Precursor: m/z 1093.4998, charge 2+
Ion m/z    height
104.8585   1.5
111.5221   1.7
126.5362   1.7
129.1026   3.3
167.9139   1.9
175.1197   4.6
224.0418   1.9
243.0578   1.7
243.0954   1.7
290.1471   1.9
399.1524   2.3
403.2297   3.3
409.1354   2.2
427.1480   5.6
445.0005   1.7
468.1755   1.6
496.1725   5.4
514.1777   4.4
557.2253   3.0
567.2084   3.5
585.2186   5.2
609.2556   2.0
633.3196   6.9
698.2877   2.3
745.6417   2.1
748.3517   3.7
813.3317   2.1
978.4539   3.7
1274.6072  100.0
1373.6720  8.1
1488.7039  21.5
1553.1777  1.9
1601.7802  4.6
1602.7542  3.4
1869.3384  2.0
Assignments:
ion	m/z
y1	175.12
y2	290.15
y3	403.23
y5	633.32
y6	748.35
y8	978.45
y11	1274.61
y12	1373.67
y13	1488.70
y14	1601.78
b6	585.22
b7	698.29
b8	813.33
b6-18	567.21
a6	557.23
EN(-17.03)AE internal	427.15
Leading candidate: ASEN(-17.03)AEIDVPQAMVDTELDR, 65%
Neutral mass: 2184.985 Da

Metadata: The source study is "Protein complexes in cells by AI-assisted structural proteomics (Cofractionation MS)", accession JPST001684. This sample is of Bacillus subtilis subsp. subtilis str. 168 origin. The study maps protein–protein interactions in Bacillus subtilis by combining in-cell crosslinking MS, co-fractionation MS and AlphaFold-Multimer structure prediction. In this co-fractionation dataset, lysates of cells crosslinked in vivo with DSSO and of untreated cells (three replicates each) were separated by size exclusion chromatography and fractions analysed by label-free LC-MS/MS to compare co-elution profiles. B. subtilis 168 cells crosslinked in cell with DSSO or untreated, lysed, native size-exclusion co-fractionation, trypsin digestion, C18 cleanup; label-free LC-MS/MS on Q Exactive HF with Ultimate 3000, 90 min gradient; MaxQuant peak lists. Sample details: strain: 168. Digestion protease: trypsin.